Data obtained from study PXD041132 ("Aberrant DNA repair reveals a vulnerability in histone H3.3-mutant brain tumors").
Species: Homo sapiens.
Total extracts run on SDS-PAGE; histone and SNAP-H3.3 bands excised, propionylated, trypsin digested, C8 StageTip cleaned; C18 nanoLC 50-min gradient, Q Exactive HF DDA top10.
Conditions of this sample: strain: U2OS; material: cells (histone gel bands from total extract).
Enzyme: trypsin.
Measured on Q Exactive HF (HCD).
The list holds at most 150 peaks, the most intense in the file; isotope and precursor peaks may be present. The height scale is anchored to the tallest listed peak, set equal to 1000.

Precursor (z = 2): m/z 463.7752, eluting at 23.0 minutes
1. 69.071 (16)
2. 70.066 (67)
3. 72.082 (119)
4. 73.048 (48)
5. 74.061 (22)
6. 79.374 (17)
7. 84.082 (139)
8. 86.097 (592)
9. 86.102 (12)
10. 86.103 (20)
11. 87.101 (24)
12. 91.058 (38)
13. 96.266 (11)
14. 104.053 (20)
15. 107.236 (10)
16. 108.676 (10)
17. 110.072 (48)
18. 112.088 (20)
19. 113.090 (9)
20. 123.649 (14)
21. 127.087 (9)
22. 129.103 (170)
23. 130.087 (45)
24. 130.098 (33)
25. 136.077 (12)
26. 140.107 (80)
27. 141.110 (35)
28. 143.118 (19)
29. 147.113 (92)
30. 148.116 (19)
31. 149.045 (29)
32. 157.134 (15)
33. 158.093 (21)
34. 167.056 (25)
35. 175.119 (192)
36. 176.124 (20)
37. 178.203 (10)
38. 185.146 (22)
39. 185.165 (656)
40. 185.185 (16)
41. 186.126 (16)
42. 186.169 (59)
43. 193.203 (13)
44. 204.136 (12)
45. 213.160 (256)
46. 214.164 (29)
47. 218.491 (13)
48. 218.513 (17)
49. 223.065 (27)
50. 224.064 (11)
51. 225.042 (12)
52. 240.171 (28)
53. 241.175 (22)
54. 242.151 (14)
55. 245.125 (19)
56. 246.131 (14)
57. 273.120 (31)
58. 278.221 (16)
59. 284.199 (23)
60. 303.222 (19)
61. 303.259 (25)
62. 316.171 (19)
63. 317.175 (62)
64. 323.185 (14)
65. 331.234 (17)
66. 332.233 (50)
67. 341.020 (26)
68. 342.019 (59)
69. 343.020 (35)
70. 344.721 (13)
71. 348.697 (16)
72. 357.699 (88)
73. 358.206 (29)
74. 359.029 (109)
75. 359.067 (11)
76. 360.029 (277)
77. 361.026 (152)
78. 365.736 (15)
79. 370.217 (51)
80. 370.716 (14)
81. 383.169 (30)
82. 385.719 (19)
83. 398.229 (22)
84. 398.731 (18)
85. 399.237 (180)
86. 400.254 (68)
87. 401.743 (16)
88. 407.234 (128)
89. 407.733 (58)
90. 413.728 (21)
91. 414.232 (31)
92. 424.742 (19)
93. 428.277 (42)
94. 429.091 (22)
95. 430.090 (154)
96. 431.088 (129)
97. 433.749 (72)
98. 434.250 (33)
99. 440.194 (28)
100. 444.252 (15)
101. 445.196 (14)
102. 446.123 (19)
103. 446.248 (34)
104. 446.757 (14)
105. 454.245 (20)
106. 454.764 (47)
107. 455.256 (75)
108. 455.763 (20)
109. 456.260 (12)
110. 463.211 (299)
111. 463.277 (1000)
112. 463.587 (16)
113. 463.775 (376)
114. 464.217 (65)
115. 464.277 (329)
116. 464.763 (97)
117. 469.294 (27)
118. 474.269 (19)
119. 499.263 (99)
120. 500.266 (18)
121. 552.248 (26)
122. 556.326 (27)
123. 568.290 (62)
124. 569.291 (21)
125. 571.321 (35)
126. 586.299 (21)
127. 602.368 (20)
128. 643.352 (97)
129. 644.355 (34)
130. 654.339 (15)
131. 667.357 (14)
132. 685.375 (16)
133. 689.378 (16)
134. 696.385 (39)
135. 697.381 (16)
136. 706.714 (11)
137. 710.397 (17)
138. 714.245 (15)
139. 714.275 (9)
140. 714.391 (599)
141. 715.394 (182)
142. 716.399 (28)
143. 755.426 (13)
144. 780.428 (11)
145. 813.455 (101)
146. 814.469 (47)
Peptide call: IVASSHGKK
Assignment confidence: 0.99
Modified residues: none; Molecular formula: C40H71N13O12; Calculated mass: 925.5345 Da; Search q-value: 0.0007; Protein's organism: Homo sapiens; Measured neutral mass: 925.536 Da; Order not shown by the fragments: G7-K8
Peak annotations: 72.082: Imm-V; 84.082: Imm-K-NH3; 86.097: Imm-L/I; 87.101: Imm-L/I iso1; 110.072: Imm-H; 129.103: y1-H2O; 130.087: y1-NH3; 147.113: y1; 148.116: y1 iso1; 185.165: a2; 186.126: int(GK); 186.169: a2 iso1; 213.160: b2; 214.164: b2 iso1; 284.199: b3; 323.185: int(HGK); 332.233: y3; 348.697: y7-H2O^2; 357.699: y7^2; 383.169: int(ASSH); 398.229: y8-H2O^2; 398.731: y8-H2O^2 iso1; 407.234: y8^2; 407.733: y8^2 iso1; 454.764: parent-H2O^2; 455.256: parent-NH3^2; 463.775: parent^2; 464.277: parent^2 iso1; 469.294: y4; 556.326: y5; 643.352: y6; 644.355: y6 iso1; 696.385: y7-H2O; 714.391: y7; 715.394: y7 iso1; 716.399: y7 iso2; 780.428: b8; 813.455: y8